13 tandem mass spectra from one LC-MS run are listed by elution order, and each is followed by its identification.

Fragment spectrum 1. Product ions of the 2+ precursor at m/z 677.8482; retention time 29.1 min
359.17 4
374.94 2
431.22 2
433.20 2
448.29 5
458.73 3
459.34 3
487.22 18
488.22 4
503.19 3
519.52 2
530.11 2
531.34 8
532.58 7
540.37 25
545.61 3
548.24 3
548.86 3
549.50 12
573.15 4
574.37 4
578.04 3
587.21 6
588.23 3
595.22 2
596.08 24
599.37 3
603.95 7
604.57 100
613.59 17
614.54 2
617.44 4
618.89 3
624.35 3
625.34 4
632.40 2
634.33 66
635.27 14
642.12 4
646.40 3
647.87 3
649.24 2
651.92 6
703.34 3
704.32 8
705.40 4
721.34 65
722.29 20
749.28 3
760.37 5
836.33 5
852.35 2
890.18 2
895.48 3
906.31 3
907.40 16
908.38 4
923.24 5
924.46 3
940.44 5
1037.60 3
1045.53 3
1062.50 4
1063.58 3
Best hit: KYRASDMARKE [confident]
Theoretical neutral mass: 1353.6823 Da
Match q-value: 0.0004
Protein: Iron-sulfur cluster biogenesis chaperone, mitochondrial (ssc1, P22774)
Residues: 564-574
Taxon: Schizosaccharomyces pombe
Marked peaks: b10++ at 604.57 | y5+ at 634.33 | b6+ at 721.34 | b9++ at 540.37 | b6+ isotope at 722.29 | y10++ at 613.59 | y8+ at 907.40 | y5+ isotope at 635.27 | b9-H2O++ at 531.34 | b6-NH3+ at 704.32 | b3+ at 448.29 | y7+ at 836.33 | b6-NH3+ isotope at 705.40 | y8+ isotope at 908.38 | b9-NH3+ at 1062.50 | y6+ at 749.28 | b6-H2O+ at 703.34 | y9-H2O+ at 1045.53 | b8-NH3+ at 906.31 | y4+ at 503.19 | b7+ at 852.35 | b3-NH3+ at 431.22

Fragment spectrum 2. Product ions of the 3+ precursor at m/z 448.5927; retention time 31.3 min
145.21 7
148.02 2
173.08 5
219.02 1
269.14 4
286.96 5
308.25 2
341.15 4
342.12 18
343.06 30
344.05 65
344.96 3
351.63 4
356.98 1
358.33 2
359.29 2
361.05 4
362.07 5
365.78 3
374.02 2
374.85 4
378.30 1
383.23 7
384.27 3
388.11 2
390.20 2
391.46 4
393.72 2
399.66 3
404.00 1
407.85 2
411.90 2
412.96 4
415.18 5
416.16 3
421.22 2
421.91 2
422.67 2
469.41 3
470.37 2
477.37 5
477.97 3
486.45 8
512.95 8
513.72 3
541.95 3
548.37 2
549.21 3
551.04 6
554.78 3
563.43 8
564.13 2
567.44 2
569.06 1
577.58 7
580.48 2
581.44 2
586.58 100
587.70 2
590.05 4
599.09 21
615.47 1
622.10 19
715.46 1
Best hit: TAAEKKQRLVAE [confident]
Theoretical neutral mass: 1342.7569 Da
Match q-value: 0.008
Protein: Large ribosomal subunit protein eL8 (rpl8, O13672)
Residues: 101-112
Taxon: Schizosaccharomyces pombe
Marked peaks: y10++ at 586.58 | b9+++ at 343.06 | b11++ at 599.09 | y11++ at 622.10 | y8++ at 486.45 | b2+ at 173.08 | y1+ at 148.02

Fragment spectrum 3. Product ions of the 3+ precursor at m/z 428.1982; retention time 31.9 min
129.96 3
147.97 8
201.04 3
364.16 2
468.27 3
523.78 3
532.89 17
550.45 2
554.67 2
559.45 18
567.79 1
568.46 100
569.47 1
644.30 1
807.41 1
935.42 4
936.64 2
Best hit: AEKYKAEDEAE [fairly confident]
Theoretical neutral mass: 1281.5725 Da
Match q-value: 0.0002
Marked peaks: b10++ at 568.46 | b10-H2O++ at 559.45 | b9++ or y9-H2O++ at 532.89 | y1+ at 147.97 | b8+ at 935.42 | y1-H2O+ at 129.96 | b8++ at 468.27 | b9-H2O++ at 523.78

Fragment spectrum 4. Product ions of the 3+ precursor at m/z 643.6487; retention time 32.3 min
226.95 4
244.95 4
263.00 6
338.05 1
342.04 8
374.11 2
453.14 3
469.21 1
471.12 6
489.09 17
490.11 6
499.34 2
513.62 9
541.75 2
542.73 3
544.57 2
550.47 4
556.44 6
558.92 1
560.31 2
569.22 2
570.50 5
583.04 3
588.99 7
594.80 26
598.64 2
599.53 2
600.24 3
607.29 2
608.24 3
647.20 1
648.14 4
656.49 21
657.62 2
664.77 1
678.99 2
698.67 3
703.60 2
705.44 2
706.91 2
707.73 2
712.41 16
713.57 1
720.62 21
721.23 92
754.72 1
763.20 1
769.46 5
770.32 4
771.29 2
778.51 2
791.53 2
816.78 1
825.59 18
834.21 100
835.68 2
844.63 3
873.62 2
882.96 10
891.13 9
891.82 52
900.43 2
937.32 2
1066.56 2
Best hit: IKKNSARQVNGDEPEDE [confident]
Theoretical neutral mass: 1927.9235 Da
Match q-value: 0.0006
Protein: Putative proline--tRNA ligase C19C7.06 (prs1, O60155)
Residues: 653-669
Taxon: Schizosaccharomyces pombe
Marked peaks: b15++ at 834.21 | b13++ at 721.23 | b16++ at 891.82 | b16+++ at 594.80 | b12++ at 656.49 | y4+ at 489.09 | b9++ or b14+++ at 513.62 | y2+ at 263.00 | y4+ isotope at 490.11 | y4-H2O+ at 471.12 | b10++ at 570.50 | b14++ at 769.46 | y15++ at 844.63 | y3-H2O+ at 374.11

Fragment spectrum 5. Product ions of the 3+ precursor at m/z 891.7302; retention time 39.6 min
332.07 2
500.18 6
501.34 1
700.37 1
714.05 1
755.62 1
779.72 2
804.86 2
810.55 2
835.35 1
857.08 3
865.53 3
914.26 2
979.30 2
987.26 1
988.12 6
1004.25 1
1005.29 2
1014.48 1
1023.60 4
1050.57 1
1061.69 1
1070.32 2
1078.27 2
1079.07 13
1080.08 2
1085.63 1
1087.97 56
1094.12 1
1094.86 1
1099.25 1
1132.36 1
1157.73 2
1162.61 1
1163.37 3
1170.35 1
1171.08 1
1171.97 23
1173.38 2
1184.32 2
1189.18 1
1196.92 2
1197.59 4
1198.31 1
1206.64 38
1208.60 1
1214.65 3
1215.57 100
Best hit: NKSGASTNDEKKPAEGDEDAEPASPE [fairly confident]
Theoretical neutral mass: 2672.1685 Da
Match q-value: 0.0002
Protein: Ran-specific GTPase-activating protein 1 (sbp1, Q09717)
Residues: 47-72
Taxon: Schizosaccharomyces pombe
Marked peaks: b21++ at 1087.97 | b23++ at 1171.97 | y5+ at 500.18 | b17++ at 865.53 | y3+ at 332.07 | y5+ isotope at 501.34

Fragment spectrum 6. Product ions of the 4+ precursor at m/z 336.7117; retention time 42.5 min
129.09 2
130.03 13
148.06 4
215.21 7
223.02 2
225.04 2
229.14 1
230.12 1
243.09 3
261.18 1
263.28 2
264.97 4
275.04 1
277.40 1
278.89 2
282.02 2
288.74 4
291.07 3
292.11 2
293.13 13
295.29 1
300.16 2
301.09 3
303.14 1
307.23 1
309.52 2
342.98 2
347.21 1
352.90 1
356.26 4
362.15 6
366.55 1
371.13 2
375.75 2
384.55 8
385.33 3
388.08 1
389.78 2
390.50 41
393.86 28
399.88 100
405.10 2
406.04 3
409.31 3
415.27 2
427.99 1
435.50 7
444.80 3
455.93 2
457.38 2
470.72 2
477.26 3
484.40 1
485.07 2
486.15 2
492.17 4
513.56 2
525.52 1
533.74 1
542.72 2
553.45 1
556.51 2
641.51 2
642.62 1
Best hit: TKAGVVKGKTLLE [confident]
Theoretical neutral mass: 1342.8184 Da
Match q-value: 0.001
Marked peaks: b12+++ at 399.88 | b12-H2O+++ at 393.86 | y1-H2O+ at 130.03 | y1+ at 148.06 | b3+ at 301.09 | y2-H2O+ at 243.09 | b6++ at 278.89

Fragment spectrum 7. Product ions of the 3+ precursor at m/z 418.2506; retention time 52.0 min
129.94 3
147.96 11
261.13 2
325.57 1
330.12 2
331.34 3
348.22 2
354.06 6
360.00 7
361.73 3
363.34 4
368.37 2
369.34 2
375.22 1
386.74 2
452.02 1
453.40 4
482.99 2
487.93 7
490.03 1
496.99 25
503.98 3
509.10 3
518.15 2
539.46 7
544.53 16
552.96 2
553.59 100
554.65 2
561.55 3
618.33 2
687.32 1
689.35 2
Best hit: RSIKHLVASLE [fairly confident]
Theoretical neutral mass: 1251.7299 Da
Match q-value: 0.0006
Protein: Reticulon-like protein 1 (rtn1, P53694)
Residues: 278-288
Taxon: Schizosaccharomyces pombe
Marked peaks: b10++ at 553.59 | b9++ at 496.99 | b10-H2O++ at 544.53 | y1+ at 147.96 | b9-H2O++ at 487.93 | b8++ at 453.40 | b6++ at 368.37

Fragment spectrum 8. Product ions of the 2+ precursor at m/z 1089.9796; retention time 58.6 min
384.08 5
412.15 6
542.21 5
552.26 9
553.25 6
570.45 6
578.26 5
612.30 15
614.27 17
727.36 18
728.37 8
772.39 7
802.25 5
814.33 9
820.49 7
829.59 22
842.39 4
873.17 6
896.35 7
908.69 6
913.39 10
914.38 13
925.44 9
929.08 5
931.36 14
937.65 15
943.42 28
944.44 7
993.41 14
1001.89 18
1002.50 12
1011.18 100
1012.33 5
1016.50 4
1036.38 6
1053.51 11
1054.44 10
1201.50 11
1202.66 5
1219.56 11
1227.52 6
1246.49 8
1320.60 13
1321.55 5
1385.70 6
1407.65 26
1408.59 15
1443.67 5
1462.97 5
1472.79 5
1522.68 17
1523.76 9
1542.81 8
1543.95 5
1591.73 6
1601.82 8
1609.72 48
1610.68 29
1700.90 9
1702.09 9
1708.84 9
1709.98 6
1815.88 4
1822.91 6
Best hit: SAPTNVSDSTEPKASEVDSEE [confident]
Theoretical neutral mass: 2177.9448 Da
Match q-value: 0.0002
Protein: Single-stranded TG1-3 DNA-binding protein (tcg1, Q9HEQ9)
Residues: 318-338
Taxon: Schizosaccharomyces pombe
Marked peaks: y19++ at 1011.18 | y15+ at 1609.72 | y15+ isotope at 1610.68 | b10-NH3+ at 943.42 | y13+ at 1407.65 | y14+ at 1522.68 | y13+ isotope at 1408.59 | y9+ at 993.41 | y12+ at 1320.60 | y11+ at 1219.56 | y11-H2O+ at 1201.50 | y14+ isotope at 1523.76 | b17+ at 1700.90 | y16+ at 1708.84 | b17+ isotope at 1702.09 | b6-H2O+ at 552.26 | b16+ at 1601.82 | b8+ at 772.39 | b10-NH3+ isotope at 944.44 | b6+ at 570.45 | y16+ isotope at 1709.98 | y17+ at 1822.91 | y15-H2O+ at 1591.73 | b14+ at 1385.70 | y12+ isotope at 1321.55 | a6+ at 542.21 | b15+ at 1472.79 | y5+ at 578.26 | y11-H2O+ isotope at 1202.66 | b20++ at 1016.50 | b18+ at 1815.88 | b9-NH3+ at 842.39

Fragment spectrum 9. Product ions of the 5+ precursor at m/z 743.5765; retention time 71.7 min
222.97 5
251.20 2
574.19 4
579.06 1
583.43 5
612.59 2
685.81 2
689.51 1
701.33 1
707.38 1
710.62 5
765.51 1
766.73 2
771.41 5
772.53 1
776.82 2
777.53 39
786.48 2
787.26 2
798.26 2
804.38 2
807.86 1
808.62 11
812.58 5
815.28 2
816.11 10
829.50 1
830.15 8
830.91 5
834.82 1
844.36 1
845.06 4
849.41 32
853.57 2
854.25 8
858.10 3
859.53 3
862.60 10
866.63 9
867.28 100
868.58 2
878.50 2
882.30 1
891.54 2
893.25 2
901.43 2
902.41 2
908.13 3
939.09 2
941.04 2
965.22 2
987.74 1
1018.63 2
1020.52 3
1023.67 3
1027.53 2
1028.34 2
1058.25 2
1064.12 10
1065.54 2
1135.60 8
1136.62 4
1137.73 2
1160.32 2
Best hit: SYAYSLRNSLDDPNLKDKVDASDKETVDKAVKE [fairly confident]
Theoretical neutral mass: 3712.8432 Da
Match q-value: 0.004
Protein: Probable heat shock protein ssa2 (ssa2, O59855)
Residues: 542-574
Taxon: Schizosaccharomyces pombe
Marked peaks: y21+++ at 777.53 | y15-H2O++ at 808.62 | y23+++ at 854.25 | a2+ at 222.97 | y13++ at 710.62 | b2+ at 251.20 | y17++ at 939.09

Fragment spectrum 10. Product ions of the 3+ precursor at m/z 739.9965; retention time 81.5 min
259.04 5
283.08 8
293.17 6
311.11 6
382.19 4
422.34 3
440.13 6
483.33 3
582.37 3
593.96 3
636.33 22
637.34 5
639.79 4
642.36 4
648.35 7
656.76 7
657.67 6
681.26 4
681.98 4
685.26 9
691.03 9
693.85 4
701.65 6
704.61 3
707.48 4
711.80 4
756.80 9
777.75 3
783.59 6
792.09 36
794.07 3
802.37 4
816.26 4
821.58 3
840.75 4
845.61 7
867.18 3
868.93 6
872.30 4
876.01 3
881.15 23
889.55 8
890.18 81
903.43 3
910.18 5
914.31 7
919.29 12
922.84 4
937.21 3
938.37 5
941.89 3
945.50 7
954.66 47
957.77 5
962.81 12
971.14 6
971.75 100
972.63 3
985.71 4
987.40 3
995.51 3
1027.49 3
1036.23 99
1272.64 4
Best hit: FYATWC[+57.0215]GHC[+57.0215]KSLAPVYEE [confident]
Theoretical neutral mass: 2216.9659 Da
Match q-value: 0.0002
Protein: Protein disulfide-isomerase C17H9.14c (SPAC17H9.14c, O13811)
Residues: 46-63
Taxon: Schizosaccharomyces pombe
Marked peaks: b16++ at 971.75 | y17++ or b17++ at 1036.23 | b15++ at 890.18 | y16++ at 954.66 | b13++ at 792.09 | b15-H2O++ at 881.15 | y5+ at 636.33 | y15++ at 919.29 | b16-H2O++ or b16-NH3++ at 962.81 | b12++ at 756.80 | a2+ at 283.08 | y3+ at 440.13 | b2+ at 311.11 | b2-H2O+ at 293.17 | y2-H2O+ at 259.04 | y5+ isotope at 637.34 | y6+ at 707.48 | b3+ at 382.19 | y7-H2O+ at 802.37 | b4+ at 483.33

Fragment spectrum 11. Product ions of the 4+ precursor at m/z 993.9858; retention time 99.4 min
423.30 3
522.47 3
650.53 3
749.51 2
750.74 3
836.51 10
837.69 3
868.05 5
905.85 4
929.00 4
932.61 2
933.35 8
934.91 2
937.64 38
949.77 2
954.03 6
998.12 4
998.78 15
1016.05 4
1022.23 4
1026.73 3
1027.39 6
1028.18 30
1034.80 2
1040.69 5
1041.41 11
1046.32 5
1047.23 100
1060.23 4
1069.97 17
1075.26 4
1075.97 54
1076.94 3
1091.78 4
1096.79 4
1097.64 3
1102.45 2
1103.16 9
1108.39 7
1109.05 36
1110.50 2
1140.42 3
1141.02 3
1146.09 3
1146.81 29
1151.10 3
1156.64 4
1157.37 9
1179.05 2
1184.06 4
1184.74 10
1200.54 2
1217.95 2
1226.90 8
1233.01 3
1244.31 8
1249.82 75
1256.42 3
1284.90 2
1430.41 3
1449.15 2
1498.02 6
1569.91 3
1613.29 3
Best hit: NLPVILVSGSPNTNDLSSGHLLHHTLGTHDFEYQME [fairly confident]
Theoretical neutral mass: 3971.9112 Da
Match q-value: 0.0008
Protein: Probable pyruvate decarboxylase Pdc101 (pdc101, Q92345)
Residues: 97-132
Taxon: Schizosaccharomyces pombe
Marked peaks: y29+++ at 1075.97 | y29-NH3+++ or y29-H2O+++ at 1069.97 | y26+++ at 998.78 | b8+ at 836.51 | b19++ at 933.35 | b8+ isotope at 837.69 | b6+ at 650.53 | y10+ at 1256.42 | b7+ at 749.51

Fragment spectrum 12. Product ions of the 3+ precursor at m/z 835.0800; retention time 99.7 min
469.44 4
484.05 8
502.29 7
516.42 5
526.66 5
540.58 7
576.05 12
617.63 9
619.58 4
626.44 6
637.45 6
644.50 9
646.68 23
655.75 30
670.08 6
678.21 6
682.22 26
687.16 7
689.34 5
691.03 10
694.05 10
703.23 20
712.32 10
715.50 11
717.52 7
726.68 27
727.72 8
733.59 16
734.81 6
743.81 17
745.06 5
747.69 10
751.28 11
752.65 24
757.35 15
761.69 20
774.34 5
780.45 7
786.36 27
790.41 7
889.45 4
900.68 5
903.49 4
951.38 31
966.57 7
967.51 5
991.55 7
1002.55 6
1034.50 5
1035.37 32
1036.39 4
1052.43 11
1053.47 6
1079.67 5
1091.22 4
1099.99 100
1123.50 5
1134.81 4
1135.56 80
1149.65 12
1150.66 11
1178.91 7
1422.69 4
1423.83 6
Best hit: RYLWYLALATEAPNHTPAEASE [confident]
Theoretical neutral mass: 2502.2179 Da
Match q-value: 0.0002
Protein: Threonine synthase (thrc, Q42598)
Residues: 344-365
Taxon: Schizosaccharomyces pombe
Marked peaks: b19++ at 1099.99 | b20++ at 1135.56 | b18++ at 1035.37 | b16++ at 951.38 | b12++ at 726.68 | b21+++ at 786.36 | b19+++ at 733.59 | b20+++ at 757.35 | b9++ at 576.05 | y10+ at 1052.43 | b11++ at 691.03 | b7++ at 484.05 | b7+ at 966.57 | y10+ isotope at 1053.47 | b15++ at 900.68 | y10-H2O+ at 1034.50 | y11+ at 1123.50 | b8+ at 1079.67 | b7+ isotope at 967.51

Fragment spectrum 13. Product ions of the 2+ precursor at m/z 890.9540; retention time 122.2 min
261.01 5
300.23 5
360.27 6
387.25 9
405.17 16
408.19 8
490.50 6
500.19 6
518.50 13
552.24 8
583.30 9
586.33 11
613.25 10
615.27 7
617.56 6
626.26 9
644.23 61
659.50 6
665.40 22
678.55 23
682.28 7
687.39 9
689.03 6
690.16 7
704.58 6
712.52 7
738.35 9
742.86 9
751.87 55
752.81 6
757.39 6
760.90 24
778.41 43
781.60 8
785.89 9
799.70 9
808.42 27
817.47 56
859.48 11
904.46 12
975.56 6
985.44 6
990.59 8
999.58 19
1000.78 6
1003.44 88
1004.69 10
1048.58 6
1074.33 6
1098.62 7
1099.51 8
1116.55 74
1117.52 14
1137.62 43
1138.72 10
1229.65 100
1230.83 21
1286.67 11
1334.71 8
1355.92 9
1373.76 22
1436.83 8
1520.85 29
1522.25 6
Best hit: KESPSDPYVLLGSFLE [confident]
Theoretical neutral mass: 1779.8931 Da
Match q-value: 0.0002
Protein: Hsp90 co-chaperone Cdc37 (cdc37, O94740)
Residues: 75-90
Taxon: Schizosaccharomyces pombe
Marked peaks: b11+ at 1229.65 | b9+ at 1003.44 | b10+ at 1116.55 | b6+ at 644.23 | b15++ at 817.47 | b14-H2O++ at 751.87 | y7+ at 778.41 | y10+ at 1137.62 | b14+ at 1520.85 | b14++ at 760.90 | y6+ at 665.40 | b13+ at 1373.76 | b11+ isotope at 1230.83 | b10+ isotope at 1117.52 | b8+ at 904.46 | b12+ at 1286.67 | y8-H2O+ at 859.48 | y10+ isotope at 1138.72 | b6-H2O+ at 626.26 | b13++ at 687.39 | y3+ at 408.19 | y5+ at 552.24 | b10-NH3+ at 1099.51 | y13+ at 1436.83 | b10-H2O+ at 1098.62 | b9-H2O+ at 985.44 | a9+ at 975.56 | y2+ at 261.01

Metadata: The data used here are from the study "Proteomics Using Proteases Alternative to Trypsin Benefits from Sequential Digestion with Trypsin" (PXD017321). Sample from Schizosaccharomyces pombe OY26. Experimental condition: strain: oy26; material: whole cell lysate; extract: in-gel digest with GluC. Proteolysis was carried out with Glu-C. These are CID spectra acquired on LTQ Orbitrap Elite. Low-resolution MS/MS; allow 0.5 m/z on fragment masses.